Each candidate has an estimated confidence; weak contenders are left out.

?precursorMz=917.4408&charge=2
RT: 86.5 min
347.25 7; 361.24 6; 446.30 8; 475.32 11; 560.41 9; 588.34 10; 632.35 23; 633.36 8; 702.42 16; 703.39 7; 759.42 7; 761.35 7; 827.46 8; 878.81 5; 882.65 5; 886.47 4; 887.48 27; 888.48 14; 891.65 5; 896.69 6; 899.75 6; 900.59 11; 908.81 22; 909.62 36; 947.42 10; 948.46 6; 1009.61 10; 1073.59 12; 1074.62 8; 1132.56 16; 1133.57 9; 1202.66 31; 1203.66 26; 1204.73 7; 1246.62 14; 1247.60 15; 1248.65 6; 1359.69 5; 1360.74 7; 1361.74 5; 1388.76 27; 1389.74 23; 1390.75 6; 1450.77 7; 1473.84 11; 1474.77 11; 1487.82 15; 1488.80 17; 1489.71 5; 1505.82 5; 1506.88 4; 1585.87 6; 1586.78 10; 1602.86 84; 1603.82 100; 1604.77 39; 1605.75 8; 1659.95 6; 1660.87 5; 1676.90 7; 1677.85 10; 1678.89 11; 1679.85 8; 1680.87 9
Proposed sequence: [+229.1629]-MNINGQWEGEVN[+0.9840]GR
Estimated confidence: confident, 98%
Other candidates: none close
Modified residues: a TMT 6/10/11-plex tag on the N-terminus and deamidation on N12
Molecular formula: C74[13C]4H121N22[15N]O26S
Calculated monoisotopic mass: 1832.8678 Da
Bonds covered: 12 of 13
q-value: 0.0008
Source protein: Crk-like protein (CRKL, P46109)
Measured neutral mass: 1832.867 Da
Annotation:
  347.25 y3
  446.30 y4
  632.35 y6
  761.35 y7
  947.42 y8
  1132.56 y10
  1246.62 y11
  1359.69 y12
  1473.84 y13
  361.24 b1
  475.32 b2
  588.34 b3
  702.42 b4
  759.42 b5
  887.48 b6
  1073.59 b7
  1202.66 b8
  1388.76 b10
  1487.82 b11
  1602.86 b12
  1659.95 b13
  1585.87 b12-NH3
  560.41 a3
  1360.74 a10
  908.81 parent-H2O++
  633.36 y6 13C
  703.39 b4 13C
  888.48 b6 13C
  948.46 y8 13C
  1074.62 b7 13C
  1133.57 y10 13C
  1203.66 b8 13C
  1389.74 b10 13C
  1474.77 y13 13C
  1488.80 b11 13C
  1603.82 b12 13C
  1660.87 b13 13C

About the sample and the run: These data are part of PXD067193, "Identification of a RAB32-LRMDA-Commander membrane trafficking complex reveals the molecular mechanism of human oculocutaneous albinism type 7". The specimen is from Homo sapiens. Experimental condition: material: GFP-trap pulldown from cultured cells; treatment: GFP-trap pull-down; method: TMT 10plex, high-pH fractionated, SPS-MS3, Proteome Discoverer result file. The digesting enzyme was trypsin. Peptides were fragmented with CID. Fragment m/z values are accurate only to about 0.5.